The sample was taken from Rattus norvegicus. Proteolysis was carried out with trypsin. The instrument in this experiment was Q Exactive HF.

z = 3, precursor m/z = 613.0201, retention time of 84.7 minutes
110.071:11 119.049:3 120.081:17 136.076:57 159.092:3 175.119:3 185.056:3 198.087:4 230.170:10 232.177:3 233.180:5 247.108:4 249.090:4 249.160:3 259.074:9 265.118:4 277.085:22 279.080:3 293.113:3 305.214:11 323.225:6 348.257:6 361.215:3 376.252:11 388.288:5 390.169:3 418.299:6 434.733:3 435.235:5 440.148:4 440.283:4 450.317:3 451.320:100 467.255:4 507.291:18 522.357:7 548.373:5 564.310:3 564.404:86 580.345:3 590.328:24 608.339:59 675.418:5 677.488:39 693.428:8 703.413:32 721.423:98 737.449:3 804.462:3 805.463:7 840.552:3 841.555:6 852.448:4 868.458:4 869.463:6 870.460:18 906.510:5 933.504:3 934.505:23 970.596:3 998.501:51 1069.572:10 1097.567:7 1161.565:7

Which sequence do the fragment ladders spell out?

A precursor at m/z 613.0201 with charge 3+ means a neutral mass of 1836.038 Da.

Beginning at water plus a proton (19.018), read the y ions from the C-terminus:
y1 451.320: +432.302 = K(+304.21)
y2 564.404: +113.084 = L/I
y3 677.488: +113.084 = L/I
y4 840.552: +163.064 = Y
From: last y ion; to: whole peptide (MH+); difference: 996.49 = a gap, not read here

With a proton (1.007) as the starting point, the b ladder from the N-terminus reads:
b1 376.252: +375.245 = A with the terminal +304.21
b2 507.291: +131.039 = M
b3 608.339: +101.048 = T
b4 721.423: +113.084 = L/I
b5 868.458: +147.035 = M(+15.99)

Joining the ladders at b 868.458 and y 840.552: 129.04 = E

So the match is [TMTpro]-AMTLM[Oxidation]EYLIK[TMTpro], and its mass works out to 1836.039 Da. The steps do not tell L from I, so the letters chosen there are not shown by the ladders.

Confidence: near certain
Assignments: {"136.076": "imm Y", "249.090": "internal M[Oxidation]E-CO", "259.074": "internal M[Oxidation]E-H2O", "265.118": "internal EY-CO", "277.085": "internal M[Oxidation]E", "293.113": "internal EY", "305.214": "cleaved tag", "348.257": "a(1)", "376.252": "b(1)", "390.169": "internal LM[Oxidation]E", "440.148": "internal M[Oxidation]EY", "451.320": "y(1)", "507.291": "b(2)", "564.404": "y(2)", "580.345": "a(3)", "590.328": "b(3)-H2O", "608.339": "b(3)", "677.488": "y(3)", "693.428": "a(4)", "703.413": "b(4)-H2O", "721.423": "b(4)", "804.462": "b(5)-CH4SO", "840.552": "y(4)", "868.458": "b(5)", "933.504": "b(6)-CH4SO"}